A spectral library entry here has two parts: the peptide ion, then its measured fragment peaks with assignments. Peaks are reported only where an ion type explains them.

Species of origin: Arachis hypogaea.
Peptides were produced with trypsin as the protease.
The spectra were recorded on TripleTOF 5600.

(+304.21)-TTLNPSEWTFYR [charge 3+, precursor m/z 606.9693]
136.075/40 <imm Y>
158.097/29 <y1-17>
159.091/87 <imm W>
175.119/81 <y1>
406.258/62 <b1>
468.230/36 <y3-17>
479.312/31 <a2>
485.249/61 <y3>
489.301/100 <b2-18>
507.308/88 <b2>
586.286/37 <y4>
620.391/58 <b3>
734.447/96 <b4>
772.386/75 <y5>
883.393/40 <y6-18>
901.433/52 <y6>
988.464/85 <y7>
1085.511/77 <y8>
1199.535/34 <y9>
Match confidence: 99%